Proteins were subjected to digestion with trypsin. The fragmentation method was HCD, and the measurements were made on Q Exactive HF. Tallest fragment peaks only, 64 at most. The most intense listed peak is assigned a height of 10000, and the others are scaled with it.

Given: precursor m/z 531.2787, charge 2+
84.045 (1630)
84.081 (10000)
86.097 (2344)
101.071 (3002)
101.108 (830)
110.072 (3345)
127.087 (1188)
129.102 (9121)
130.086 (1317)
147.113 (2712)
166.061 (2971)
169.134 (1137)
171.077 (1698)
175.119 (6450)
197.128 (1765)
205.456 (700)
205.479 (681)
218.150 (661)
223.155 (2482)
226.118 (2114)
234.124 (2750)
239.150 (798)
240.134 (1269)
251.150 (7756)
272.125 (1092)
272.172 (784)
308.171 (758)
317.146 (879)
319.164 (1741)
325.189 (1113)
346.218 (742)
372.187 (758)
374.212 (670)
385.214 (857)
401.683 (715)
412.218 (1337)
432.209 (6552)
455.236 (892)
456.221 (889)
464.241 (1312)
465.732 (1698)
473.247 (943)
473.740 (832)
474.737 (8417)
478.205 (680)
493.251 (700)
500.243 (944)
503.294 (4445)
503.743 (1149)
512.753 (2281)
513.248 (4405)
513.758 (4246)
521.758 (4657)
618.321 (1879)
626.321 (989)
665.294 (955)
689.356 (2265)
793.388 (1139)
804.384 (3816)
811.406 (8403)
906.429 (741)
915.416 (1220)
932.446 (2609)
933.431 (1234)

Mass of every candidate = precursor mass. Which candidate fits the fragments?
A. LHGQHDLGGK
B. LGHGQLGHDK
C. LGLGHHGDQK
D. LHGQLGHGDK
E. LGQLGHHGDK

LHGQLGHGDK, choice D. Matched b and y ions stand at 6 for A, 5 for B, 3 for C, 9 for D and 4 for E.

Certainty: 99%
Explained peaks: 84.045 imm. Q-NH3; 84.081 imm. K-NH3; 86.097 imm. L/I; 101.071 imm. Q; 101.108 imm. K; 110.072 imm. H; 129.102 y1-H2O; 130.086 y1-NH3; 147.113 y1; 223.155 a2; 251.150 b2; 308.171 b3; 319.164 y3; 456.221 y4; 465.732 y9-H2O^2; 474.737 y9^2; 513.248 y5; 626.321 y6; 793.388 y8-H2O; 811.406 y8